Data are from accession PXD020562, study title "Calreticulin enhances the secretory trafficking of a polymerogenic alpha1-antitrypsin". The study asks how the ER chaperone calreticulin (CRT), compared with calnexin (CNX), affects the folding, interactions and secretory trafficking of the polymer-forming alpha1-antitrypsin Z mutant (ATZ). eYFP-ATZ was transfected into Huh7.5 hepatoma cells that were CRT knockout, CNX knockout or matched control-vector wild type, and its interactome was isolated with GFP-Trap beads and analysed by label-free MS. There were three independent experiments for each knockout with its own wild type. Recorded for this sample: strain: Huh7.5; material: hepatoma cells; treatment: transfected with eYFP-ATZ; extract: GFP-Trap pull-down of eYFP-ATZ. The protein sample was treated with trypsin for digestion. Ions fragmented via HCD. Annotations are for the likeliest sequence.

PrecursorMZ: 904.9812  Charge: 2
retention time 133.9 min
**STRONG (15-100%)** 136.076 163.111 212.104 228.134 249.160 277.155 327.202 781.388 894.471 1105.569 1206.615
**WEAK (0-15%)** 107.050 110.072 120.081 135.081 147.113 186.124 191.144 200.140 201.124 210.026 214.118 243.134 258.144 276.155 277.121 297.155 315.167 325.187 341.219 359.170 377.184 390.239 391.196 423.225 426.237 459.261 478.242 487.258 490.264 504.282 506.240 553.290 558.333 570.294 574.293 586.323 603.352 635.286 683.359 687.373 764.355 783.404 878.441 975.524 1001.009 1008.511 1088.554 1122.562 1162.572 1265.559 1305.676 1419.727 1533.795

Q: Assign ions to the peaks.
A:
y9 1105.569
y6 781.388
a2 249.160
b2 277.155
y10 1206.615
Y immonium 136.076
int(LN) 228.134
int(LNV) 327.202
y7 894.471
int(PN) 212.104
b5 603.352
y11 1305.676
b3 390.239
b4 504.282
y12 1419.727
int(PNL) 325.187
F immonium 120.081
y8 1008.511
int(PNF) 359.170
int(PNFFE) 635.286
b6-NH3 687.373
int(NV) 214.118
y3 423.225
int(ILN) 341.219
b13 1533.795
y6-NH3 764.355
int(NVT) 315.167
y2 276.155
b5-NH3 586.323
int(LN-CO) 200.140
y1 147.113
y2-H2O 258.144
int(TPNL) 426.237
int(NVT-H2O) 297.155
int(PNFF) 506.240
int(NV-CO) 186.124
y9^2+ 553.290
y4 570.294
b4-NH3 487.258
int(VT) 201.124

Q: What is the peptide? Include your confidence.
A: YILNVTPNLPNFFEK
Estimated confidence: 99%

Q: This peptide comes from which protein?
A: Dual specificity protein phosphatase 9 (DUSP9, Q99956), residues 232 to 246.

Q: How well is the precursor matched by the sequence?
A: The expected m/z is 904.9827, making the error -1.7 ppm.

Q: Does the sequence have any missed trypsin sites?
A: No.